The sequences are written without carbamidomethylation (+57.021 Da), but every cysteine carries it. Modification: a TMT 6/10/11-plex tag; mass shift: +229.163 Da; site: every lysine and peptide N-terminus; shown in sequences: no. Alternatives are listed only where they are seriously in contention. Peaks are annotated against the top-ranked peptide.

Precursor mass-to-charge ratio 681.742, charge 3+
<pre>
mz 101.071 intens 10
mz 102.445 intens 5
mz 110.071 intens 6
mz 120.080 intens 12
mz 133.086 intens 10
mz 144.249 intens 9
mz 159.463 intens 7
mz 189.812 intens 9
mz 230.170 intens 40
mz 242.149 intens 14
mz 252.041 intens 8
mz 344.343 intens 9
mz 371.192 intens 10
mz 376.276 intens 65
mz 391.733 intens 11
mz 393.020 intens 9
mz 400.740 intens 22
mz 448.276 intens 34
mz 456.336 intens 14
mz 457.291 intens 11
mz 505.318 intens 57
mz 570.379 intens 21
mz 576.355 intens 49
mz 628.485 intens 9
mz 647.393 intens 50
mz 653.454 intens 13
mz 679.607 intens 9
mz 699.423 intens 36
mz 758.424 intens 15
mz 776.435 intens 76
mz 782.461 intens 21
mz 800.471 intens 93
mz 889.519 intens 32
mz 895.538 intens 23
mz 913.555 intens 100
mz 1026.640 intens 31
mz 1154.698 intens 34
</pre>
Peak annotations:
mz,ion
376.276,y1 +K
505.318,y2 +E
576.355,y3 +A
647.393,y4 +A
776.435,y5 +E
889.519,y6 +I
570.379,b3 +NIL
699.423,b4 +E
800.471,b5 +T
913.555,b6 +L
1026.640,b7 +L
1154.698,b8 +Q
758.424,y5-H2O
782.461,b5-H2O
895.538,b6-H2O
242.149,LQ internal
371.192,QIE internal
101.071,immonium Q
230.170,whole tag
Best hit: NILETLLQIEAAEK
Assignment confidence: 0.99
Modifications: only the fixed ones
Bond coverage: 11 of 13
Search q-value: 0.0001
Protein match: Small ribosomal subunit protein mS35 mitochondrial conserved domain-containing protein (MRPS35, A0ABI7XJM2)
Organism: Felis catus
Measured neutral mass: 2042.204 Da
Order not shown by the fragments: N1-L3

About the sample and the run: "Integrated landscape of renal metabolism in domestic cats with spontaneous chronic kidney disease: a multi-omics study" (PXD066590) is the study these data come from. Biological source: Felis catus. Recorded for this sample: material: kidney medulla. Protein cleavage by trypsin. Spectra from Orbitrap Fusion Lumos.